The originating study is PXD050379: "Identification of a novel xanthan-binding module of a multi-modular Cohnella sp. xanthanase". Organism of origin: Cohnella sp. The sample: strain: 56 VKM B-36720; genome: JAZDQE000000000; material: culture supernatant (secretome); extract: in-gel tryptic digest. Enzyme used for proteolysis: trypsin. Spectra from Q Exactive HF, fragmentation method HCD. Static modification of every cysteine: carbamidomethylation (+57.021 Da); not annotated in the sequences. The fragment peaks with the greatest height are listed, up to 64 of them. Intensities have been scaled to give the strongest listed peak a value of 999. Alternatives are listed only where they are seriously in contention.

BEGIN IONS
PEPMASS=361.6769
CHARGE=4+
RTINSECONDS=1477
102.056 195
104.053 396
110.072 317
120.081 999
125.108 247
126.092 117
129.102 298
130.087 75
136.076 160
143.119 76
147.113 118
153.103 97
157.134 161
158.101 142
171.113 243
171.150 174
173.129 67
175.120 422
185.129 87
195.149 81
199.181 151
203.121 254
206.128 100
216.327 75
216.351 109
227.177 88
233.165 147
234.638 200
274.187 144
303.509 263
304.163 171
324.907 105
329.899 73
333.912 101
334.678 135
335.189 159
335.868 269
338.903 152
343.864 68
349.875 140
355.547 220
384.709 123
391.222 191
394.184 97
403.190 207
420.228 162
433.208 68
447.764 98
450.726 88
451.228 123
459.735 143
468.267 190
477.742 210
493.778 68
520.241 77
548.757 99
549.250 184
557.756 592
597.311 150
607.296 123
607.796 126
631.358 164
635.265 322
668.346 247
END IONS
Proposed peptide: MVVCDAHDNVKR, probability 0.99
PTMs: only the fixed ones
Monoisotopic mass: 1442.6759 Da
Intensity explained: 28%
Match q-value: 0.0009
Source protein: Anti-sigma F factor antagonist (spoIIAA, A0ABT6TF16)
Measured neutral mass: 1442.678 Da
Residues the ladder does not order: M1-V2, D8-K11
Peak annotations:
- y9^2+, 557.756
- y1, 175.120
- imm M, 104.053
- imm H, 110.072
- a2, 203.121
- y8^2+, 477.742
- y9-NH3^2+, 549.250
- y5, 631.358
- y7^2+, 420.228
- y10^2+ isotope, 607.796
- y10^2+, 607.296
- y6^2+, 384.709
- y9-H2O^2+, 548.757